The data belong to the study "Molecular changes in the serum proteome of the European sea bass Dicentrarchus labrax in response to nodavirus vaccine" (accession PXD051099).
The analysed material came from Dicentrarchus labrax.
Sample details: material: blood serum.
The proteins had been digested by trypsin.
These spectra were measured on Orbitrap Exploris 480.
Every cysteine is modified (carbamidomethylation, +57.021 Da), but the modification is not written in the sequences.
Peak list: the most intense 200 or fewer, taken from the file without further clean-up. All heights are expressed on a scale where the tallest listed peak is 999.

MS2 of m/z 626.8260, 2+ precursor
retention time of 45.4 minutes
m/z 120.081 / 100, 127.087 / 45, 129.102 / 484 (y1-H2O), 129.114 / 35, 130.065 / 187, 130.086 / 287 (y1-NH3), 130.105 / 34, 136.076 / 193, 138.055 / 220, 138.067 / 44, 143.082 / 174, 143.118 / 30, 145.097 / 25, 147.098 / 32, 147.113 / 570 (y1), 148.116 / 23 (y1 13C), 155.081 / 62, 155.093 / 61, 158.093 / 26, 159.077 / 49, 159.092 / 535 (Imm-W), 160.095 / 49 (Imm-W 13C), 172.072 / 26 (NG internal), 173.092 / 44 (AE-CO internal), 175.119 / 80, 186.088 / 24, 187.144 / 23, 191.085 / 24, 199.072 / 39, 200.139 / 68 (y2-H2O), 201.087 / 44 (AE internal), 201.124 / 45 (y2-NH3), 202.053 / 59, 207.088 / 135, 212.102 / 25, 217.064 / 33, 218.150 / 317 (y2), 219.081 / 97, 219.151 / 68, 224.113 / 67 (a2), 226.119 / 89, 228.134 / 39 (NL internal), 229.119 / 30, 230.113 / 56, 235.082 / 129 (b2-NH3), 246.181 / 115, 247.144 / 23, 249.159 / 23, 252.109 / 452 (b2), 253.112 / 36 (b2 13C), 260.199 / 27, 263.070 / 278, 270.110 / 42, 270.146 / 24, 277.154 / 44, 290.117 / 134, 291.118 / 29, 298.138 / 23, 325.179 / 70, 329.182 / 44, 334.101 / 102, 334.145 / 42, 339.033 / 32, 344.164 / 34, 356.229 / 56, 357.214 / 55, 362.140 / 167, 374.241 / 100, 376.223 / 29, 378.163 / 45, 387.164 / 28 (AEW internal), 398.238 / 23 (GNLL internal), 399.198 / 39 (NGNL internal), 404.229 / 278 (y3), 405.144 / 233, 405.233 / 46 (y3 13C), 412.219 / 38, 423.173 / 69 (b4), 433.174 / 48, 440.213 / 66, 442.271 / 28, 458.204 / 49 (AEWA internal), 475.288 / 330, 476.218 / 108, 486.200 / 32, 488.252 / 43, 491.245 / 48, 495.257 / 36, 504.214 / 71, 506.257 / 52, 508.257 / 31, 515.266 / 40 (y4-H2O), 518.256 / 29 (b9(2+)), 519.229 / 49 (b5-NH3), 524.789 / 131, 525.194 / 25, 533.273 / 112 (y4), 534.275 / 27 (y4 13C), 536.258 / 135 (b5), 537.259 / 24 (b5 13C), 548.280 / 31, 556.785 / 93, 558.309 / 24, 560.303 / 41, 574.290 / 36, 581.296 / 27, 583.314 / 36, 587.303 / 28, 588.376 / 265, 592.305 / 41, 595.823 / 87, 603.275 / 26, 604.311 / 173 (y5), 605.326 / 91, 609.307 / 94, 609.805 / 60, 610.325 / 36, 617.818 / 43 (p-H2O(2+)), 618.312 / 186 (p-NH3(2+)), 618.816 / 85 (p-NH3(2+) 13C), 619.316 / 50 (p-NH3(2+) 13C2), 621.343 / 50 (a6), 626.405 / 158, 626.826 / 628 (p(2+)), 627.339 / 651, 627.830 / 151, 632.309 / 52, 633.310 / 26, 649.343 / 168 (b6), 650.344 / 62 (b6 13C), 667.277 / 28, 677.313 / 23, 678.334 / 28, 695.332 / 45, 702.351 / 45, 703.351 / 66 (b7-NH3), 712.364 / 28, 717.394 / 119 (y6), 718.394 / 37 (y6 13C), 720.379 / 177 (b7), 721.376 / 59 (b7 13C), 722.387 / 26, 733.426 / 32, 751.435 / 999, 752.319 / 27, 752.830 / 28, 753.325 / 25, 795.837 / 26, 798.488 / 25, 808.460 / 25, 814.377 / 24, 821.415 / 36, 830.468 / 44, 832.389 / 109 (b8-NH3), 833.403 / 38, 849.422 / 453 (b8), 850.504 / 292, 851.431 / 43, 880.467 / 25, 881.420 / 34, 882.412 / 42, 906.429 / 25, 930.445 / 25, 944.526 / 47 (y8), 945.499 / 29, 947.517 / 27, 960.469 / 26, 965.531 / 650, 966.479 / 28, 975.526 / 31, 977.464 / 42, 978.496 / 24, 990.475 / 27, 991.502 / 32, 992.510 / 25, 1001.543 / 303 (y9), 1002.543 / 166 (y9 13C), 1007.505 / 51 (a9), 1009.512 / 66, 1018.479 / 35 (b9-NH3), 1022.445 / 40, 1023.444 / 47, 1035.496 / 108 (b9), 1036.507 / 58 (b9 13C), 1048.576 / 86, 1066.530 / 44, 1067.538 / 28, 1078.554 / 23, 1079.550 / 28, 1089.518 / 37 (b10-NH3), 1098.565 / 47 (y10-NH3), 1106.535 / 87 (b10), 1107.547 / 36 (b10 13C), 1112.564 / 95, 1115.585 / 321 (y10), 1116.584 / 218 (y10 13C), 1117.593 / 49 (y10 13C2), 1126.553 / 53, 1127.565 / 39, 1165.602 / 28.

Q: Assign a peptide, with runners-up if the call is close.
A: HNGNLLAEWAK, almost certain, 99%
Probably mixed in: AAM[+15.9949]DVYLTQVK/2 at m/z 627.82, with b2 143.082, y2 246.181, b3 290.117, y3 374.241, b4 405.144, y4 475.288, b5 504.214, y5 588.376, b6 667.277, y6 751.435, y7 850.504, y8 965.531, y9 1112.564